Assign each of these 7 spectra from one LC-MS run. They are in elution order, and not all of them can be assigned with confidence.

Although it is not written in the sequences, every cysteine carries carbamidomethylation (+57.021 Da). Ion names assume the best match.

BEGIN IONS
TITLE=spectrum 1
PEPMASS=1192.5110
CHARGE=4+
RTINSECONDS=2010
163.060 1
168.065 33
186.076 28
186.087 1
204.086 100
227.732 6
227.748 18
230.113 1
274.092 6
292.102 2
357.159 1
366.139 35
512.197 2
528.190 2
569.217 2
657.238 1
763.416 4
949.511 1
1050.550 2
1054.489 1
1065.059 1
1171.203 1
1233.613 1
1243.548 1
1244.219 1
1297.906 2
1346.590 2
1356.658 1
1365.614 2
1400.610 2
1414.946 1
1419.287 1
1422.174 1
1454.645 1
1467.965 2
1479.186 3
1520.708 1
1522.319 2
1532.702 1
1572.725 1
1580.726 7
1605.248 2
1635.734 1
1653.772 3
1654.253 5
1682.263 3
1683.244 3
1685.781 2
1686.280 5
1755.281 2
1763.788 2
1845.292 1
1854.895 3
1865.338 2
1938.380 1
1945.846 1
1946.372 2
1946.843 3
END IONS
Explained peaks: none made
Top hit: no confident match

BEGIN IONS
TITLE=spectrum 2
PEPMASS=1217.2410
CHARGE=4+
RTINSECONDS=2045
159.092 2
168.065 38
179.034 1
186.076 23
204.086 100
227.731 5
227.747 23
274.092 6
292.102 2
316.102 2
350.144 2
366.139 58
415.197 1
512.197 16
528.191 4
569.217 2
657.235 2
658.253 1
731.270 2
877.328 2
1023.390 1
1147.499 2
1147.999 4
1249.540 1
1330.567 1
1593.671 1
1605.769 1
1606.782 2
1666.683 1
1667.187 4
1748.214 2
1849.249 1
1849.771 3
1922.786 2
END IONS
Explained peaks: none made
Top hit: unidentified

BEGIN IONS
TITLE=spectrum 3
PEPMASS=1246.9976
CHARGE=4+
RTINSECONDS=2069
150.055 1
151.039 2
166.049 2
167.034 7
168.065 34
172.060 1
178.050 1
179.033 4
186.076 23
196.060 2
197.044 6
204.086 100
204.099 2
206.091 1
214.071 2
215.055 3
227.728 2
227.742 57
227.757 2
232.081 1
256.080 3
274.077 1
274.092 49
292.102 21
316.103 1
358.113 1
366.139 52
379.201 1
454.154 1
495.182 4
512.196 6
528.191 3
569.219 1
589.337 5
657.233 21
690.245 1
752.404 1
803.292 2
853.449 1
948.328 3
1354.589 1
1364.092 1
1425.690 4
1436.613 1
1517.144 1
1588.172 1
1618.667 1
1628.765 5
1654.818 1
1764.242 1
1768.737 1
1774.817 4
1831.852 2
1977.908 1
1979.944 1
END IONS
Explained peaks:
168.065 → oxonium HexNAc-2H2O
186.076 → oxonium HexNAc-H2O
204.086 → oxonium HexNAc
274.092 → oxonium NeuAc-H2O
292.102 → oxonium NeuAc
366.139 → oxonium HexHexNAc
379.201 → y3
512.196 → oxonium HexHexNAcFuc
528.191 → oxonium Hex2HexNAc
589.337 → y5
657.233 → oxonium HexHexNAcNeuAc
752.404 → y6
853.449 → y7
1425.690 → Y0
1628.765 → Y1
1774.817 → Y1+Fuc
1831.852 → Y2
1977.908 → Y2+Fuc
Top hit: NESLETYPLTMK, glycosylated (about 3559 Da of glycan, composition uncertain)
Probability correct: 0.90
Other possibilities: none

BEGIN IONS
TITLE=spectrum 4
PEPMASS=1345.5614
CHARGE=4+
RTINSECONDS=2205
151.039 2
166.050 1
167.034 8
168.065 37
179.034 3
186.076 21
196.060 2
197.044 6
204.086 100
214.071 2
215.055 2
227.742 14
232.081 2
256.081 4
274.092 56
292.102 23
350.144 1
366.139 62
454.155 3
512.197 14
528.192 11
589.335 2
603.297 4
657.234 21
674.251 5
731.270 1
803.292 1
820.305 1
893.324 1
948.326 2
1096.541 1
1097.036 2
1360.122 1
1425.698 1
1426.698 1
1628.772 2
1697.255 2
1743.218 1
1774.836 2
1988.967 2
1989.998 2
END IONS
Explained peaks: none made
Top hit: no peptide assigned

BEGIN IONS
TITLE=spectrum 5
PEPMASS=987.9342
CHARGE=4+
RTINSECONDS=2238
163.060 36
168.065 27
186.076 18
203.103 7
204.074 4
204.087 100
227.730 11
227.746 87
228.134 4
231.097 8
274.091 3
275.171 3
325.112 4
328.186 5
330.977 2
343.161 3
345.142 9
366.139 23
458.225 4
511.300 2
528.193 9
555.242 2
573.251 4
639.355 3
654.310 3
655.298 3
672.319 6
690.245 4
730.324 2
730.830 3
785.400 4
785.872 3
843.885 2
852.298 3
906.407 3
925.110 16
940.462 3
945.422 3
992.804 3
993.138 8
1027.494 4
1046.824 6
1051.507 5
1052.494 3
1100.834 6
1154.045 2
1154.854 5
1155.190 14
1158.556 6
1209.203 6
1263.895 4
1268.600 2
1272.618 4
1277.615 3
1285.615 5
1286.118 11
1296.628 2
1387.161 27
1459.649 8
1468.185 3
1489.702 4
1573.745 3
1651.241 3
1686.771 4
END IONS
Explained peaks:
168.065 → oxonium HexNAc-2H2O
186.076 → oxonium HexNAc-H2O
203.103 → a2
204.087 → oxonium HexNAc
228.134 → internal NL
231.097 → b2
275.171 → y2
328.186 → internal LDV
343.161 → internal NLD
345.142 → b3
366.139 → oxonium HexHexNAc
458.225 → b4
511.300 → y4
528.193 → oxonium Hex2HexNAc
555.242 → b5-H2O
573.251 → b5
639.355 → y5
654.310 → b6-H2O
655.298 → b6-NH3
672.319 → b6
730.324 → y12(2+)
730.830 → y12(2+) isotope
785.400 → b7
843.885 → y14(2+)
925.110 → Y1(3+)
940.462 → y7
992.804 → Y2(3+)
993.138 → Y2(3+) isotope
1027.494 → y8
1046.824 → Y3(3+)
1100.834 → Y4(3+)
1154.854 → Y5(3+)
1155.190 → Y5(3+) isotope
1285.615 → Y0(2+)
1286.118 → Y0(2+) isotope
1296.628 → b12-NH3
1387.161 → Y1(2+)
1459.649 → y12
1686.771 → y14
Top hit: TENLDVIVN[Glycan:HexNAc2Hex6]ISDTESWDQHVQK
Probability correct: 0.90
Other possibilities: none

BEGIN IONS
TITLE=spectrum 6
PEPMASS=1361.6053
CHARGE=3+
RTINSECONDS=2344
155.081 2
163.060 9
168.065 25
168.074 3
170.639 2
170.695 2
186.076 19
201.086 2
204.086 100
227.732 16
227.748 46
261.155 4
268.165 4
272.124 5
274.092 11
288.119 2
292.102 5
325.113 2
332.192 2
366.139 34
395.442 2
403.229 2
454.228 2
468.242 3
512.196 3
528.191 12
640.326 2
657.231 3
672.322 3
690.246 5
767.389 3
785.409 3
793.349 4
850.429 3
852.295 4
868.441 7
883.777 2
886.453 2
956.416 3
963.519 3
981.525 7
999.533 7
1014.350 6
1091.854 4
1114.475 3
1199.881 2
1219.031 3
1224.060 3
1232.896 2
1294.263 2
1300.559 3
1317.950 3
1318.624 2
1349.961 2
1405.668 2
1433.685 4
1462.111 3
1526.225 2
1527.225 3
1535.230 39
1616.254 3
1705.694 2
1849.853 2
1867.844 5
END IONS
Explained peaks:
155.081 → internal PG
168.065 → oxonium HexNAc-2H2O
186.076 → oxonium HexNAc-H2O
201.086 → b2
204.086 → oxonium HexNAc
261.155 → y2
268.165 → internal LPG
272.124 → b3
288.119 → internal GET
332.192 → y3
366.139 → oxonium HexHexNAc
403.229 → y4
528.191 → oxonium Hex2HexNAc
672.322 → b7
767.389 → b8-H2O
785.409 → b8
793.349 → y7
868.441 → b9-H2O
886.453 → b9
956.416 → y8
981.525 → b10-H2O
999.533 → b10
1114.475 → y10
1433.685 → Y0(2+)
1535.230 → Y1(2+)
1849.853 → y18-H2O
1867.844 → y18
Top hit: AEALGETLTLPGLVSADNGTYTCEAANK plus an N-glycan near 1216 Da; its composition is open
Probability correct: 0.90
Other possibilities: none

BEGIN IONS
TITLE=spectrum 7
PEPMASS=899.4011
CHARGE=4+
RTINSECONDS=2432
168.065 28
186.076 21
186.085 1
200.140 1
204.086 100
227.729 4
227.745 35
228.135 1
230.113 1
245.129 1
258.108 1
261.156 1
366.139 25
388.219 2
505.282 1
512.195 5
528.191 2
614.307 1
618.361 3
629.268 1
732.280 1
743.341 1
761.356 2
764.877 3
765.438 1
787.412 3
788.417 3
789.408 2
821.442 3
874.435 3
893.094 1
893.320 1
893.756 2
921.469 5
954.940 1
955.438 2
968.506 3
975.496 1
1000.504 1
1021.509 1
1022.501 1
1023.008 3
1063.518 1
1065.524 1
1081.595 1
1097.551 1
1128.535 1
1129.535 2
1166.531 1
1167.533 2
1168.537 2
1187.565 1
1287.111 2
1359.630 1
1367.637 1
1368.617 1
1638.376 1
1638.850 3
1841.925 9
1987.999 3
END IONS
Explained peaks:
168.065 → oxonium HexNAc-2H2O
186.076 → oxonium HexNAc-H2O
200.140 → internal LN-CO
204.086 → oxonium HexNAc
228.135 → internal LN
230.113 → internal TQ
245.129 → internal FP
258.108 → internal QE
261.156 → y2
366.139 → oxonium HexHexNAc
505.282 → internal IFPF
512.195 → oxonium HexHexNAcFuc
528.191 → oxonium Hex2HexNAc
618.361 → y5
743.341 → b7-H2O
761.356 → b7
765.438 → y6
874.435 → b8
921.469 → Y1(2+)
1021.509 → b9
1023.008 → Y2(2+)
1638.850 → Y0
1841.925 → Y1
1987.999 → Y1+Fuc
Top hit: MTQESALIFPFLNK plus an N-glycan near 1956 Da; its composition is open
Probability correct: 0.90
Other possibilities: none

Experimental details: enzyme=trypsin. Fragmented using HCD.